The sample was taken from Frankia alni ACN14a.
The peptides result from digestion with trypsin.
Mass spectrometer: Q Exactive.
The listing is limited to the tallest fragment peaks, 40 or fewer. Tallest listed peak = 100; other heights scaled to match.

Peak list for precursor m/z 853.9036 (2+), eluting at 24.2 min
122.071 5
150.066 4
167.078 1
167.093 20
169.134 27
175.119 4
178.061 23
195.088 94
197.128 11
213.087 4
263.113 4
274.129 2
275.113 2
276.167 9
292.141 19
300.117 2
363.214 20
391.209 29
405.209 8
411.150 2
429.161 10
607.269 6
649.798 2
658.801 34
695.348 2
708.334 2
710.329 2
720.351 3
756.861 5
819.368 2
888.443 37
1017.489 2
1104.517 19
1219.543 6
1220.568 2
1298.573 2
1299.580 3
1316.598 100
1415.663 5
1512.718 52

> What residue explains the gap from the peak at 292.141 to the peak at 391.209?
The gap amounts to 99.068; the matching residue is valine (V) at residue mass 99.068.

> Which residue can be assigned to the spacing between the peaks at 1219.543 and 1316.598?
Difference 97.055, in line with proline (P) (residue mass 97.053).

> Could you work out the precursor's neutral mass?
1705.793 Da, from (m/z − 1.00728) × 2.

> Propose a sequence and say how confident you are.
1) GHPVPDSEPAISDETR	very strong

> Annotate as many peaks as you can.
175.119 → y1+
276.167 → y2+
405.209 → y3+
607.269 → y5+
720.351 → y6+
888.443 → y8+
1017.489 → y9+
1104.517 → y10+
1219.543 → y11+
1316.598 → y12+
658.801 → y12++
1415.663 → y13+
708.334 → y13++
1512.718 → y14+
756.861 → y14++
195.088 → b2+
292.141 → b3+
391.209 → b4+
819.368 → b8+
1299.580 → y12-NH3+
649.798 → y12-H2O++
274.129 → b3-H2O+
167.093 → a2+
363.214 → a4+
169.134 → int PV-CO
197.128 → int PV
213.087 → int PD
300.117 → int PDS
429.161 → int PDSE

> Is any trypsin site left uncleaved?
No.

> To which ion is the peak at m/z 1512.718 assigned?
The peak at m/z 1512.718 is the ion y14+, which here means the last 14 residues (PVPDSEPAISDETR), charge 1+.

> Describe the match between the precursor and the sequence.
The error is +1.1 ppm, given a calculated m/z of 853.9026.